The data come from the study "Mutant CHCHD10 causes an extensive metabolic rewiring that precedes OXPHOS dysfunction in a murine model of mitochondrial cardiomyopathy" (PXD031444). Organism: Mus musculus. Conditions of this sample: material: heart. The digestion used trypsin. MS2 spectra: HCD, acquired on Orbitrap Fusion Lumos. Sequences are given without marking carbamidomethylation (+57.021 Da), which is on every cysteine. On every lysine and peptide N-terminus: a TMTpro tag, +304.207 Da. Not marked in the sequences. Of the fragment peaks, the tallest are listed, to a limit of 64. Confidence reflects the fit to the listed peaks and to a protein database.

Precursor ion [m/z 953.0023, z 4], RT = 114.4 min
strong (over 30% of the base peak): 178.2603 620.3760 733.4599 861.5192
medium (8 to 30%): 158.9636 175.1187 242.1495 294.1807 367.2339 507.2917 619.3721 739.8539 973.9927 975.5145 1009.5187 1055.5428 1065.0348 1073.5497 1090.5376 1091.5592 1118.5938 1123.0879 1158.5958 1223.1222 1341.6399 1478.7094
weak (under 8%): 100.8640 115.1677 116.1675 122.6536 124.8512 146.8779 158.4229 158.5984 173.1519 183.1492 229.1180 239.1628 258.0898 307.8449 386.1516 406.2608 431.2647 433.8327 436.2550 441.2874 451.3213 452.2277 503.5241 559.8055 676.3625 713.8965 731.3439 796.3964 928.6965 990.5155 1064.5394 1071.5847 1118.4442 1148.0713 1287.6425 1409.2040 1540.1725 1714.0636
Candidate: MALIQMGSVEEAVQALIELHNHDLGENHHLR
Match probability: 0.90
PTMs: only the fixed ones
Elemental formula: C158[13C]7H267N47[15N]2O50S2
Precursor error: +8.6 ppm
Bonds covered: 20 of 30
Species: Mus musculus
Measured neutral mass: 3807.980 Da
Order not fixed by the main ion series: G7-V9, L16-E18, N21-H22, L24-E26, N27-L30
Annotated peaks:
175.1187,y1
229.1180,int(VE)
242.1495,int(IQ)
436.2550,b1
507.2917,b2
620.3760,b3
676.3625,y5
731.3439,y12-NH3 2+
733.4599,b4
739.8539,y12 2+
796.3964,y13 2+
861.5192,b5
973.9927,y16 2+
975.5145,y8
1009.5187,y17 2+
1064.5394,y18-H2O 2+
1065.0348,y18-NH3 2+
1073.5497,y18 2+
1090.5376,y9
1118.5938,b8-H2O
1123.0879,y19 2+
1158.5958,y20 2+
1223.1222,y21 2+
1287.6425,y22 2+
1341.6399,y11
1409.2040,y25 2+
1478.7094,y12